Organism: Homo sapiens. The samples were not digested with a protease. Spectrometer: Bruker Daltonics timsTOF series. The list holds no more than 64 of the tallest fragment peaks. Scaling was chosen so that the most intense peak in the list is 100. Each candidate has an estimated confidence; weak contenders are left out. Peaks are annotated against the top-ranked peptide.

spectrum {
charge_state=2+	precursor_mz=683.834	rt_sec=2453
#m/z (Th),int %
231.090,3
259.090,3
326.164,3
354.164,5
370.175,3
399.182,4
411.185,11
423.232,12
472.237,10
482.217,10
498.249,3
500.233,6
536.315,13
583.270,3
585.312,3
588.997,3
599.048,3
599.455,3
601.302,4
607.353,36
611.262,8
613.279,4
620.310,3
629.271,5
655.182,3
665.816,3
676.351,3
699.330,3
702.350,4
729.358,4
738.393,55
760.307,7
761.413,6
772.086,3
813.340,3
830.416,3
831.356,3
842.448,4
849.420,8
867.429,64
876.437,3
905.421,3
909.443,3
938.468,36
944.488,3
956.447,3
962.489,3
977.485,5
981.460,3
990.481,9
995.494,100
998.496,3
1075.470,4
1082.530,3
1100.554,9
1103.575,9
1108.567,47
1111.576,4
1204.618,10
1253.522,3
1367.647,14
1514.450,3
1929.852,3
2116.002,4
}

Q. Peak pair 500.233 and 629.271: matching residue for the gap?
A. For a gap of 129.038, the match is glutamate (E), with residue mass 129.043.

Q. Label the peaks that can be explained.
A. 423.232 is y3 +RTF, 536.315 is y4 +L, 607.353 is y5 +A, 738.393 is y6 +M, 867.429 is y7 +E, 938.468 is y8 +A, 995.494 is y9 +G, 498.249 is y9(2+), 1108.567 is y10 +I, 259.090 is b2 +EE, 500.233 is b5 +IGA, 629.271 is b6 +E, 760.307 is b7 +M, 831.356 is b8 +A, 1100.554 is b10 +LR, 601.302 is b11(2+) +T, 849.420 is y7-H2O, 977.485 is y9-H2O, 354.164 is b3-H2O, 411.185 is b4-H2O, 482.217 is b5-H2O, 611.262 is b6-H2O, 813.340 is b8-H2O, 1082.530 is b10-H2O, 472.237 is a5

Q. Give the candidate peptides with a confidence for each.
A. EEIGAEMALRTF (0.99)